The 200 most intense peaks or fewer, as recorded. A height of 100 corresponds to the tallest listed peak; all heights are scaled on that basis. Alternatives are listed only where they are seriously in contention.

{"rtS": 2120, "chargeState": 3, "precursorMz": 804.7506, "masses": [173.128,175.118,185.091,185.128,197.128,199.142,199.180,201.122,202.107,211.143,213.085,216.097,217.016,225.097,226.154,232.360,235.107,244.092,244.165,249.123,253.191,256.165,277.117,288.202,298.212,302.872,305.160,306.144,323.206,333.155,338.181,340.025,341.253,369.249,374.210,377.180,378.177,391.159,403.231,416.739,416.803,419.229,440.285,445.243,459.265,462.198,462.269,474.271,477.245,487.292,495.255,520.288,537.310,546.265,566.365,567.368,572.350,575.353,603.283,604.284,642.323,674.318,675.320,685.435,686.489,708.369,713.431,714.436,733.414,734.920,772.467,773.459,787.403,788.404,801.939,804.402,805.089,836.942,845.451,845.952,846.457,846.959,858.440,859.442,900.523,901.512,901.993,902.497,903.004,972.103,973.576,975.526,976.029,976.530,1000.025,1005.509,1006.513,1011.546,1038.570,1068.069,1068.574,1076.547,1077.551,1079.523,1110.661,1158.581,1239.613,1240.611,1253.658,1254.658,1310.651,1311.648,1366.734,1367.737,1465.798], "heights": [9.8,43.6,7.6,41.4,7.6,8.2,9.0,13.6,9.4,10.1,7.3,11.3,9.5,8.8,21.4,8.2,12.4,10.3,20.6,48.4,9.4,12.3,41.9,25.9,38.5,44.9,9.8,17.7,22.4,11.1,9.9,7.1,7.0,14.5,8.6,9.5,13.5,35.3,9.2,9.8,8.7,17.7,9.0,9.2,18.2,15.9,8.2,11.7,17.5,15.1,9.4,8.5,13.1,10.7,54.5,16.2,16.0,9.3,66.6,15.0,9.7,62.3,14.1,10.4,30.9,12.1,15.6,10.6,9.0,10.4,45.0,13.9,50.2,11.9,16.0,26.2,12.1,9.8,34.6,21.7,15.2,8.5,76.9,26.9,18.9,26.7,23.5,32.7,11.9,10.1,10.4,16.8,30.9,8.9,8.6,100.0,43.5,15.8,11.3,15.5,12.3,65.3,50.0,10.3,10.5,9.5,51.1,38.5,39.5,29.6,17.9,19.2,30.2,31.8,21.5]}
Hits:
1) FENAFLSHVISQHQ[Deamidated]SLLGNIR via the M+1 peak, 90%
Modifications: deamidation on Q14; Matched intensity: 38%; Source protein: ATP synthase F(1) complex subunit alpha, mitochondrial (Atp5f1a, Q03265)
Fragment ions:
* 175.118 = y1
* 249.123 = a2
* 277.117 = b2
* 288.202 = y2
* 333.155 = int(NAF)
* 338.181 = int(LSH)
* 391.159 = b3
* 419.229 = int(AFLS)
* 459.265 = y4
* 462.198 = b4
* 572.350 = y5
* 685.435 = y6
* 733.414 = y13++
* 772.467 = y7
* 801.939 = y14++
* 836.942 = y15-NH3++
* 845.451 = y15++
* 845.952 = y15++ 13C
* 846.457 = y15++ 13C2
* 846.959 = y15++ 13C3
* 901.512 = y8
* 901.993 = y16++
* 902.497 = y16++ 13C
* 903.004 = y16++ 13C2
* 975.526 = y17++
* 976.029 = y17++ 13C
* 976.530 = y17++ 13C2
* 1005.509 = b18++
* 1038.570 = y9
* 1068.069 = y19++
* 1068.574 = y19++ 13C
* 1158.581 = b10
* 1253.658 = y11
* 1254.658 = y11 13C
* 1366.734 = y12
* 1367.737 = y12 13C
* 1465.798 = y13

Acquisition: The sample analysed here came from Mus musculus. Proteolysis was carried out with trypsin. Instrument = Q Exactive; fragmentation = HCD.